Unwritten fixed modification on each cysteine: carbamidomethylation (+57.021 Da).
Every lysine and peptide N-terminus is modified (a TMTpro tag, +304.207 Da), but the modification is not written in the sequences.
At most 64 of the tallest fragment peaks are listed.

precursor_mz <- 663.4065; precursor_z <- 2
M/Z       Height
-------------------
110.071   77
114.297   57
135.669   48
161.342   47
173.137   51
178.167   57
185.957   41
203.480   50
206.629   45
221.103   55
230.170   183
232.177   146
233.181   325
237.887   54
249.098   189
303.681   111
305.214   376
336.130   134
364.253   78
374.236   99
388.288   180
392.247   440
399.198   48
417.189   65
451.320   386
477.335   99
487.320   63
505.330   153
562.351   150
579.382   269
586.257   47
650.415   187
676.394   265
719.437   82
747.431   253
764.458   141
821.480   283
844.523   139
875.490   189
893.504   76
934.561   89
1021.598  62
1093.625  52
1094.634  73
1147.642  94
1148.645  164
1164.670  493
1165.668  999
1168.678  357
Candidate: SIGNAQK
Match confidence: 0.99
Mods: only the fixed ones
Source protein: PDZ and LIM domain protein 1 (PDLIM1, O00151)
Position in protein: 250-256
Taxon: Homo sapiens
Cleavage: one end was not made by the enzyme
Matched peaks: 451.320: y1 | 579.382: y2 | 650.415: y3 | 764.458: y4 | 821.480: y5 | 934.561: y6 | 392.247: b1 | 505.330: b2 | 562.351: b3 | 676.394: b4 | 747.431: b5 | 875.490: b6 | 487.320: b2-H2O | 364.253: a1 | 477.335: a2 | 719.437: a5 | 305.214: cleaved tag

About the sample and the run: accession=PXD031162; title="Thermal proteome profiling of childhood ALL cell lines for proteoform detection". Sample: Homo sapiens. The sample: material: cells; health: childhood B cell precursor acute lymphoblastic leukemia; extract: soluble protein after heat treatment; fraction: 56. The peptides result from digestion with trypsin. Instrument: Q Exactive HF; fragmentation: HCD.